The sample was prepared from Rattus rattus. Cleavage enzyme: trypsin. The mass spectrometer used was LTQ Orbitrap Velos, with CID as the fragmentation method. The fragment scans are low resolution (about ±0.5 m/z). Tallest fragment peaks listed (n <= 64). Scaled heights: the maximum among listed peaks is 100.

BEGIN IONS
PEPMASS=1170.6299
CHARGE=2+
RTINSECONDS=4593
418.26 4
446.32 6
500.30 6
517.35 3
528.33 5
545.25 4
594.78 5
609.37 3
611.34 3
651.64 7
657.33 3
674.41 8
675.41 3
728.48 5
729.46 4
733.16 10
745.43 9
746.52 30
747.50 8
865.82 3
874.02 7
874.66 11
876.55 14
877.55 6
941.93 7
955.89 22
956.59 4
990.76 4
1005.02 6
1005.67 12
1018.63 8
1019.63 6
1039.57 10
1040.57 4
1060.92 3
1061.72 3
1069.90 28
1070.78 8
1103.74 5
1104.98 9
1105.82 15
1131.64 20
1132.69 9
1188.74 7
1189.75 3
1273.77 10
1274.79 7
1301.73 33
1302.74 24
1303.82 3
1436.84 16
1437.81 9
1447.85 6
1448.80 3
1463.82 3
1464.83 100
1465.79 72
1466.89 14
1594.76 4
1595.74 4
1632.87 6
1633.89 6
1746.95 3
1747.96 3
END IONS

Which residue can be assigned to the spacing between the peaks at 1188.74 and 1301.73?
A difference of 112.99 is observed; it matches leucine or isoleucine (L/I), residue mass 113.08.

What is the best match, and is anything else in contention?
1. (+304.21)-GRLDSGQLGLYPANYVEAI: secure

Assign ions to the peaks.
500.30 (b2-H2O) | 728.48 (b4-H2O) | 733.16 (b11++) | 746.52 (b4) | 747.50 (b4 iso1) | 876.55 (y8) | 877.55 (y8 iso1) | 955.89 (b15++) | 1018.63 (b7) | 1019.63 (b7 iso1) | 1039.57 (y9) | 1040.57 (y9 iso1) | 1069.90 (b17++) | 1103.74 (a8) | 1131.64 (b8) | 1132.69 (b8 iso1) | 1188.74 (b9) | 1189.75 (b9 iso1) | 1273.77 (a10) | 1301.73 (b10) | 1302.74 (b10 iso1) | 1436.84 (a11) | 1447.85 (b11-NH3) | 1448.80 (b11-NH3 iso1) | 1464.83 (b11) | 1465.79 (b11 iso1) | 1594.76 (y15) | 1595.74 (y15 iso1) | 1632.87 (b13) | 1633.89 (b13 iso1) | 1746.95 (b14) | 1747.96 (b14 iso1)

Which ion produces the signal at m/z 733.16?
At m/z 733.16: b11++, corresponding to the first 11 residues (GRLDSGQLGLY), charge 2+.

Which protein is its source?
Protein kinase C and casein kinase substrate in neurons protein 1 (Pacsin1, Q9Z0W5, Rattus norvegicus), residues 423 to 441.

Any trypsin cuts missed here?
The enzyme failed to cut after R2, giving a count of 1.

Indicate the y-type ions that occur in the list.
y8, y9 and y15.